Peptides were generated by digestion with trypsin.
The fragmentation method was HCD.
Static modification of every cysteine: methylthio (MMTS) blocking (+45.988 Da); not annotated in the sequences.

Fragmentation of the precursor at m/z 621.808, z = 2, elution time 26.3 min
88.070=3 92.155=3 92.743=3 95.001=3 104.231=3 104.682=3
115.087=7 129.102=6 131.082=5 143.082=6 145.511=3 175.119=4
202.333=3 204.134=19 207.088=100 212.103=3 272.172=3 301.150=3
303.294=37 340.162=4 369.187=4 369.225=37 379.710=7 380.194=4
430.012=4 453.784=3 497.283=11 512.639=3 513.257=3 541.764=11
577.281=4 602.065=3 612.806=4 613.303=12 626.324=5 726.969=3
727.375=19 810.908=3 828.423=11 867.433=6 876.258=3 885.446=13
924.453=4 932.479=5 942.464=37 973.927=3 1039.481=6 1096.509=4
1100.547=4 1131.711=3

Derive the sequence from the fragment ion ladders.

The precursor ion (m/z 621.808, charge 2+) has a neutral mass of 1241.601 Da.

Reading from the C-terminal end, the y series starts at water plus a proton (19.018):
y1 175.119: +156.101 = R
y2 272.172: +97.053 = P
y3 369.225: +97.053 = P
y4 497.283: +128.058 = Q
y5 626.324: +129.041 = E
y6 727.375: +101.051 = T
y7 828.423: +101.048 = T
y8 885.446: +57.023 = G
y9 942.464: +57.018 = G
The whole peptide (MH+) lies 300.14 above the last y ion, matching a gap (residues unknown)

From the N-terminus, the b series, with one proton (1.007) as its origin:
b2 143.082: +142.075 = a gap consistent with A + A
b4 301.150: +158.068 = perhaps A + S, or G + T (order unknown)

That gives (142.075 Da)(158.068 Da)GGTTEQPPR; these steps do not settle the rest.

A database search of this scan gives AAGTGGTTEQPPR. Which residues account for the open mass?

The gap of 142.075 is AA, calculated 142.074.
The gap of 158.068 is GT, calculated 158.069.
Its calculated mass is 1241.600 Da, and the precursor gives 1241.601.

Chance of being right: 99%
Peak identities: [(175.12, "y1"), (272.17, "y2"), (369.23, "y3"), (497.28, "y4"), (626.32, "y5"), (727.38, "y6"), (828.42, "y7"), (885.45, "y8"), (942.46, "y9"), (143.08, "b2"), (301.15, "b4"), (867.43, "y8-18"), (924.45, "y9-18"), (513.26, "y10-18(2+)"), (541.76, "y11-18(2+)"), (577.28, "y12-18(2+)"), (340.16, "b5-18"), (115.09, "a2"), (612.81, "p-18(2+)")]